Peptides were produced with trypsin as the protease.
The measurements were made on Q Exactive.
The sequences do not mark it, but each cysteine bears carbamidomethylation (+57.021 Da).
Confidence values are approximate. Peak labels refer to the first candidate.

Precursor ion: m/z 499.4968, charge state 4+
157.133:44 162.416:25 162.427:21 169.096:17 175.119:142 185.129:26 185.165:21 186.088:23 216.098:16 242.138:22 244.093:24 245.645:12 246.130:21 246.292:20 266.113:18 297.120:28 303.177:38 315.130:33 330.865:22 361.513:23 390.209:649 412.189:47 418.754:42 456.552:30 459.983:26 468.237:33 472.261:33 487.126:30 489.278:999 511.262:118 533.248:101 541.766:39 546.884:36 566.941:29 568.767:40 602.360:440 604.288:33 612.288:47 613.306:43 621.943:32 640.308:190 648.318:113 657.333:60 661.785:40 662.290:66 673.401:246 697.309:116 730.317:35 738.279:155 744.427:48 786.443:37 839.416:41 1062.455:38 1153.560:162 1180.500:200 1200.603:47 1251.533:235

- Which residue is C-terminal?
  Arginine, symbol R.

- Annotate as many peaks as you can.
  175.119 y1, 303.177 y2, 390.209 y3, 489.278 y4, 602.360 y5, 673.401 y6, 744.427 y7, 738.279 b6, 1180.500 b10, 1251.533 b11, 661.785 b12(2+), 697.309 b13(2+), 412.189 b4-98, 511.262 b5-98, 640.308 b6-98, 541.766 b10-98(2+), 1153.560 b11-98, 648.318 b13-98(2+), 157.133 internal AL-28, 185.129 internal AL, 186.088 internal AN, 216.098 internal SQ, 244.093 internal NE, 297.120 internal ANE-18, 315.130 internal ANE

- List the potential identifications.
  RGES[Phospho]VEKANEAAALVSQR
Posterior probability: 99%

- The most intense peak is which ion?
  m/z: 489.278 | Ion: y4 | Description: the last 4 residues (VSQR), charge 1+

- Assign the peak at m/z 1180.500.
  The signal at m/z 1180.500 is annotated b10: the first 10 residues (RGESVEKANE), charge 1+.

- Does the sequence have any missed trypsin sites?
  Missed sites: 2, after R1 and K7.

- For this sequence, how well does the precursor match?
  Expected m/z 499.4968; deviation -0.1 ppm.